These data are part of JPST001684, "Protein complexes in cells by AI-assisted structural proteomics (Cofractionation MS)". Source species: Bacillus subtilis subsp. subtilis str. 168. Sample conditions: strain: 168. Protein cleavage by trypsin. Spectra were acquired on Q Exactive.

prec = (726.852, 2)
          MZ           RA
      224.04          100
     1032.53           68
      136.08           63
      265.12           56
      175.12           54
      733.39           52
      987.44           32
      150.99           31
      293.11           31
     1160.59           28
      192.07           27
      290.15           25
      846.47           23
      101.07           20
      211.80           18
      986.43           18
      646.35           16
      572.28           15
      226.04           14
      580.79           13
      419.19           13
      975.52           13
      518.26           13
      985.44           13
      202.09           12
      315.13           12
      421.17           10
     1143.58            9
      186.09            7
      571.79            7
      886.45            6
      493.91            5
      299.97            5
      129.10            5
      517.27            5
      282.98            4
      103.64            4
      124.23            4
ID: YEQGEISKVEDR, probability 99%
Modified residues: none
Share of listed intensity explained: 64%
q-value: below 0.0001
Protein match: Sulfur carrier protein FdhD (fdhD, P39756)
Location: 14-25
Stretches of unproven order: Y1-E2
Assignments: 101.07 -> Q immonium | 136.08 -> Y immonium | 175.12 -> y1 | 186.09 -> internal-QG | 265.12 -> a2 | 290.15 -> y2 | 293.11 -> b2 | 315.13 -> internal-EQG | 419.19 -> y3 | 421.17 -> b3 | 518.26 -> y4 | 571.79 -> y10-H2O(2+) | 572.28 -> y10-NH3(2+) | 580.79 -> y10(2+) | 646.35 -> y5 | 733.39 -> y6 | 846.47 -> y7 | 975.52 -> y8 | 1032.53 -> y9 | 1143.58 -> y10-NH3 | 1160.59 -> y10